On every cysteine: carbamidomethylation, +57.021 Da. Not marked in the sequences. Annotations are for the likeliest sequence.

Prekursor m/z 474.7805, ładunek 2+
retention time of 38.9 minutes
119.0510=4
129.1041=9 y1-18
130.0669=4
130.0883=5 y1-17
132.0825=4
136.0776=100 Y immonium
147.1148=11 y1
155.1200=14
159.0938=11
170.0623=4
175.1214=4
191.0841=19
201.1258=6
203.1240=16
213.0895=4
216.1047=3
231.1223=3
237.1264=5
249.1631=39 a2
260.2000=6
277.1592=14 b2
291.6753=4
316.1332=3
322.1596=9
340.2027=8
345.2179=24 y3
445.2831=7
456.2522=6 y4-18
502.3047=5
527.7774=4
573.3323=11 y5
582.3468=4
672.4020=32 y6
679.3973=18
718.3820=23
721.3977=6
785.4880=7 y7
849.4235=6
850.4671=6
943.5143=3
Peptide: YLVVEPTK - 99%
Elemental formula: C45H73N9O13 | Calculated mass: 947.5328 Da | Protein match: RNA-binding protein KhpB (jag, A0AAW9K8E4) | Taxon: Carnobacterium maltaromaticum | Neutral mass: 947.546 Da | Residues whose order the peaks leave open: V4-E5, P6-T7
Likely co-fragmented peptide: YWETYPHGQLK/3 at m/z 474.57, with y2 260.2000, y4 445.2831, y5 582.3468, y6 679.3973, y8 943.5143

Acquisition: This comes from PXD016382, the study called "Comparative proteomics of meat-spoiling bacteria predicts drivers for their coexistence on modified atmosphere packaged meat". Experimental condition: material: bacterial cells; medium: meat simulation medium; time: exponential growth phase. The peptides come from proteins digested with trypsin. Fragmentation was carried out by HCD, with Q Exactive HF-X as the instrument.